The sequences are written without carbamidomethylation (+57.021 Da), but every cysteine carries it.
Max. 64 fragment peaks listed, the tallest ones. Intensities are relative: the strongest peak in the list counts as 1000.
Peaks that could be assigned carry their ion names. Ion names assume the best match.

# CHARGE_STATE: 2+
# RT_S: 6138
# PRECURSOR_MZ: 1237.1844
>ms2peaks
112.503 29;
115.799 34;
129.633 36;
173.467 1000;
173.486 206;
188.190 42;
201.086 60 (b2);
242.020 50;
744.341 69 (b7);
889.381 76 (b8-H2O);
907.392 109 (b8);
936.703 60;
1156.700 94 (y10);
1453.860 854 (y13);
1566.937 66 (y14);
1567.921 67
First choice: AELATEEYIPVTPILEGFVILR (confidence 0.60)
Measured neutral mass: 2472.354 Da

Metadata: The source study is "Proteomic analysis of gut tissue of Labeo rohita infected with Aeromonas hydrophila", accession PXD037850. The analysed material came from Labeo rohita. Sample details: material: intestine tissue; treatment: vehicle (PBS injection); time: 48 hours post infection. The peptides come from proteins digested with trypsin. The mass spectrometer used was Orbitrap Fusion, with HCD as the fragmentation method.